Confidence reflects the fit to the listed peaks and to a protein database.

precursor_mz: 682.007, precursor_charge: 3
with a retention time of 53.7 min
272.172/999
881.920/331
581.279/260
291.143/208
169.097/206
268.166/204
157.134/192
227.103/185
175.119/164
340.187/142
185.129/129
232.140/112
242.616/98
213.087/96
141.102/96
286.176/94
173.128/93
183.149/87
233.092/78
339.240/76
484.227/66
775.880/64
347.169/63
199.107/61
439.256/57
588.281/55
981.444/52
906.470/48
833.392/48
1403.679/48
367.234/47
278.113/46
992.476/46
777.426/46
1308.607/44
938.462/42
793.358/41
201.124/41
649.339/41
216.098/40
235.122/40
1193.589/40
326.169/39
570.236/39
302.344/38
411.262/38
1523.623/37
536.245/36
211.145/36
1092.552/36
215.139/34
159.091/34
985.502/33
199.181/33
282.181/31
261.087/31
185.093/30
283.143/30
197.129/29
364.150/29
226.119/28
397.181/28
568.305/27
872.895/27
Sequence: APIPDLEDTWEKIETMR, probability 99%
Modifications: none | Bond coverage: 11 of 16 | Order not fixed by the main ion series: A1-P2, L6-D8, E14-M16
Labelled peaks:
a2	141.102
imm(W)	159.091
b2	169.097
y1	175.119
b3	282.181
IPD internal	326.169
IPDL internal	439.256
y4	536.245
PDLED internal	570.236
y14^3+	588.281
y5	649.339
y12^2+	775.880
y6	777.426
y13^2+	833.392
y14^2+	881.920
y7	906.470
y15^2+	938.462
y8	1092.552
y9	1193.589

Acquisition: Sample from Giardia duodenalis assemblage B. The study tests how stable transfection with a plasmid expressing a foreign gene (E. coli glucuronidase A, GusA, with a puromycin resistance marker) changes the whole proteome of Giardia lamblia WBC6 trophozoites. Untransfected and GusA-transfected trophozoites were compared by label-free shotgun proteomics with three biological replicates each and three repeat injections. Experimental condition: strain: WBC6; material: trophozoites; genotype: wild type (untransfected); medium: modified TYI-S-33. The sample was digested using trypsin. MS instrument: Q Exactive HF | fragmentation: HCD.